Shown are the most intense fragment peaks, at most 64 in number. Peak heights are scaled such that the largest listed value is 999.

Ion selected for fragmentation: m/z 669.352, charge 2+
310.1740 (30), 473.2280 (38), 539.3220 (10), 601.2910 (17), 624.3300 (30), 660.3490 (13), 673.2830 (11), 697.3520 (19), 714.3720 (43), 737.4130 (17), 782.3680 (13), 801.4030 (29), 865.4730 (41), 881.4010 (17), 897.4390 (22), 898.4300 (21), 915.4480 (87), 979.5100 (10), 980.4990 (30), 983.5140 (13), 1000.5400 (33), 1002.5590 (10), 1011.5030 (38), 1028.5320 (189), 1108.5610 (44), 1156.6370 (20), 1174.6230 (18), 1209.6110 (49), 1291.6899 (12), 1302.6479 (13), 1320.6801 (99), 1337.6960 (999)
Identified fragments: 310.1740 -> y2; 624.3300 -> y5; 737.4130 -> y6; 865.4730 -> y7; 980.4990 -> y8; 1108.5610 -> y9; 1209.6110 -> y10; 473.2280 -> b4; 601.2910 -> b5; 714.3720 -> b6; 801.4030 -> b7; 915.4480 -> b8; 1028.5320 -> b9; 1156.6370 -> b10; 697.3520 -> b6-17; 897.4390 -> b8-18; 898.4300 -> b8-17; 1011.5030 -> b9-17; 1000.5400 -> a9; 660.3490 -> parent-18^2; 1337.6960 -> parent
Possible identities: {"KTQDQISNIKY": 0.99}
PTMs: none; Theoretical neutral mass: 1336.6987 Da; Explained intensity: 89%; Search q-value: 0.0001; Species: Homo sapiens; Order taken from the database: none

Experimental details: The sample analysed here came from Homo sapiens. No protease digestion was performed before the peptides were measured. These spectra were measured on Bruker Daltonics timsTOF series.